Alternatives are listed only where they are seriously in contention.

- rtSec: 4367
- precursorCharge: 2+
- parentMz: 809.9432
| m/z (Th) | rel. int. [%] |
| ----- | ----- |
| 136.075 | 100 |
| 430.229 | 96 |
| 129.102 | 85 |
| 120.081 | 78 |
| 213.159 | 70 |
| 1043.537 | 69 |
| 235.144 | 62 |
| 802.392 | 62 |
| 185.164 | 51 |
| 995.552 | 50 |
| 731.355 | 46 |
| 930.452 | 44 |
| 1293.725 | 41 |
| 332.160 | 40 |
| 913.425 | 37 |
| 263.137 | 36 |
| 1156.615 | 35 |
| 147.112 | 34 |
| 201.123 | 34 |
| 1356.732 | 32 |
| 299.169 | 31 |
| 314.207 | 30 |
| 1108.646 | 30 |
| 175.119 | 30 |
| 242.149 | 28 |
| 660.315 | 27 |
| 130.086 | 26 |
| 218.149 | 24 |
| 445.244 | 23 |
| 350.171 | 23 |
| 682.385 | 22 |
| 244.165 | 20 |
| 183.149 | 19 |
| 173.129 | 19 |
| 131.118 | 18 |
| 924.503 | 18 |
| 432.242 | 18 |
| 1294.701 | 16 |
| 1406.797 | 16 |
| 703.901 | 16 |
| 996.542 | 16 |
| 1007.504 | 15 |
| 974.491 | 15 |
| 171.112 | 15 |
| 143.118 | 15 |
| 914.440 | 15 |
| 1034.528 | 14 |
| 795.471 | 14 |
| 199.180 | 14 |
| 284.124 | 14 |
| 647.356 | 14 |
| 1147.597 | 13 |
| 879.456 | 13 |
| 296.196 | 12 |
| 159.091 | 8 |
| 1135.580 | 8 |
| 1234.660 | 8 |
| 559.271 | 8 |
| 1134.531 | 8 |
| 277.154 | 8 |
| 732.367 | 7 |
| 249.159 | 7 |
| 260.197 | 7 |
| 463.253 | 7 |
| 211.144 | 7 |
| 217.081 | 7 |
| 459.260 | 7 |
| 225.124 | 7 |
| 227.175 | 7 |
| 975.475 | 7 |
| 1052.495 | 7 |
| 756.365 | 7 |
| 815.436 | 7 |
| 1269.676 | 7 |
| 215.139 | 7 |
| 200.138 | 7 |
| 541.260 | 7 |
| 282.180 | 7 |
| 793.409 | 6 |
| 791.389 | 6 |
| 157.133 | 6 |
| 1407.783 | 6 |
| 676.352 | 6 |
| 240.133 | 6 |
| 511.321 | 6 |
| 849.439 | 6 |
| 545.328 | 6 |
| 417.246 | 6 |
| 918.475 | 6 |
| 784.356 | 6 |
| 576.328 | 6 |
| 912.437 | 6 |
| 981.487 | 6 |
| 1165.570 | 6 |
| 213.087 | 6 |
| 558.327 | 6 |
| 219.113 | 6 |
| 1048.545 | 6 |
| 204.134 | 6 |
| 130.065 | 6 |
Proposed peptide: YVSLLLQAATEPDAK (90%)
Theoretical neutral mass: 1617.8614 Da | Share of listed intensity explained: 53% | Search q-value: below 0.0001 | Organism: Nasonia vitripennis
Marked peaks:
m/z 147.112: y1+
m/z 218.149: y2+
m/z 430.229: y4+
m/z 559.271: y5+
m/z 660.315: y6+
m/z 731.355: y7+
m/z 802.392: y8+
m/z 930.452: y9+
m/z 1043.537: y10+
m/z 1156.615: y11+
m/z 1356.732: y13+
m/z 263.137: b2+
m/z 350.171: b3+
m/z 463.253: b4+
m/z 129.102: y1-H2O+
m/z 130.086: y1-NH3+
m/z 200.138: y2-H2O+
m/z 201.123: y2-NH3+
m/z 541.260: y5-H2O+
m/z 912.437: y9-H2O+
m/z 913.425: y9-NH3+
m/z 332.160: b3-H2O+
m/z 445.244: b4-H2O+
m/z 558.327: b5-H2O+
m/z 1269.676: b12-NH3+
m/z 235.144: a2+
m/z 199.180: int LL-CO
m/z 213.087: int PD
m/z 227.175: int LL
m/z 242.149: int LQ
m/z 284.124: int PDA
m/z 296.196: int SLL-H2O
m/z 314.207: int SLL
m/z 136.075: imm Y

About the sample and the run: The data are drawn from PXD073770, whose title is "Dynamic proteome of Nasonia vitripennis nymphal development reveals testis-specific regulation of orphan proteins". The sample was prepared from Nasonia vitripennis. The protease here was trypsin. Acquired on Q Exactive HF.